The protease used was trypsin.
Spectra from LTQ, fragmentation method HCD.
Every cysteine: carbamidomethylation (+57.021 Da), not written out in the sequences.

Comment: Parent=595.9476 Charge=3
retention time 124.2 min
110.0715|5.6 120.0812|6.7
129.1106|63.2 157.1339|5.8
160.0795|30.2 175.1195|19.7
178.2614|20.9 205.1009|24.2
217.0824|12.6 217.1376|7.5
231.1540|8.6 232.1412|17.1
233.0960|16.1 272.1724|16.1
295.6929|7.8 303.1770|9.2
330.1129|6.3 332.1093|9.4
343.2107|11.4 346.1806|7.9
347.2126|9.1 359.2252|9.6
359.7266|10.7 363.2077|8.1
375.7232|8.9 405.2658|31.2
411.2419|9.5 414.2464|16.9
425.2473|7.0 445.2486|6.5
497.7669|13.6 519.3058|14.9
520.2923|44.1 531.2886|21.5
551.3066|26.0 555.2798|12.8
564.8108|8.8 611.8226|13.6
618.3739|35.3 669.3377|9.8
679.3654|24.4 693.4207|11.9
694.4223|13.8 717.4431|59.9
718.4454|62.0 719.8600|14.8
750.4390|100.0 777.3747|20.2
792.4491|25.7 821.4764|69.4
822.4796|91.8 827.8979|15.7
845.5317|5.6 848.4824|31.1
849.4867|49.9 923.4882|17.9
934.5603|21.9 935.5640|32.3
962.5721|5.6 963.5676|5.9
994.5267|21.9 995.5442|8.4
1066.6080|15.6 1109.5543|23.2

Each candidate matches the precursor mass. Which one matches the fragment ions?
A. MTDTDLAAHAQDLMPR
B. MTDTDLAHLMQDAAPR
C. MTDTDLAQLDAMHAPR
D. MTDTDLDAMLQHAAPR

D fits best.

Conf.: 99%
Annotation: 175.1195 -> y1; 272.1724 -> y2; 343.2107 -> y3; 414.2464 -> y4; 551.3066 -> y5; 679.3654 -> y6; 792.4491 -> y7; 923.4882 -> y8; 994.5267 -> y9; 497.7669 -> y9 2+; 1109.5543 -> y10; 555.2798 -> y10 2+; 611.8226 -> y11 2+; 669.3377 -> y12 2+; 719.8600 -> y13 2+; 777.3747 -> y14 2+; 827.8979 -> y15 2+; 233.0960 -> b2; 330.1129 -> b3-H2O; 205.1009 -> a2; 332.1093 -> internal-DTD; 110.0715 -> immonium H